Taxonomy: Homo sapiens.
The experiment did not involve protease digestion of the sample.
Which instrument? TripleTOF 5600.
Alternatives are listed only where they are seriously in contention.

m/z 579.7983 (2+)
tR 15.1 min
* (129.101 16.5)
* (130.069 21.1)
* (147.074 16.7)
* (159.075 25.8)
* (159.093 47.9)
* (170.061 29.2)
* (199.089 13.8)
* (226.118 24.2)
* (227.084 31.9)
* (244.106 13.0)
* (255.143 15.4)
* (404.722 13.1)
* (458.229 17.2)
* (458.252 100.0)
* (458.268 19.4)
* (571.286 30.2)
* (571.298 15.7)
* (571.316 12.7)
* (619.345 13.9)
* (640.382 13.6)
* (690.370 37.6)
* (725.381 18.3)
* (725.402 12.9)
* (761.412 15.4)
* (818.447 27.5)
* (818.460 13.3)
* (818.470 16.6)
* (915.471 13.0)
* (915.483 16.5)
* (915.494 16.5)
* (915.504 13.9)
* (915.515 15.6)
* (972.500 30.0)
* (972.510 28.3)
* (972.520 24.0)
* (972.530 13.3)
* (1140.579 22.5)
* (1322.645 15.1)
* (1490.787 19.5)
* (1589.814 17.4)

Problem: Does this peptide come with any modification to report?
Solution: None.

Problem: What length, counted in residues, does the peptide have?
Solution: 13 residues.

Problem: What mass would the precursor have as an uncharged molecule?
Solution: By the relation M = (m/z − 1.00728) × 2, M is 1157.582 Da.

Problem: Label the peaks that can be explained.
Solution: 619.345 y7, 690.370 y8, 761.412 y9, 818.447 y10, 915.494 y11, 458.252 y11(2+), 972.510 y12, 244.106 b2, 571.286 precursor-NH3(2+), 226.118 internal PGA, 159.093 Imm-W

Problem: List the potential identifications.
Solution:
* WGPGAAKSGVGTA [high, 99%]

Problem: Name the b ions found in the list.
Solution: b2.

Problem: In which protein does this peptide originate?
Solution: Transferrin receptor protein 1 (TFRC, P02786), residues 412 to 424.

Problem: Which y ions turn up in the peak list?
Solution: y7, y8, y9, y10, y11 and y12.

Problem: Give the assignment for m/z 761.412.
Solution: You are looking at y9 at m/z 761.412, which corresponds to the last 9 residues (AAKSGVGTA), charge 1+.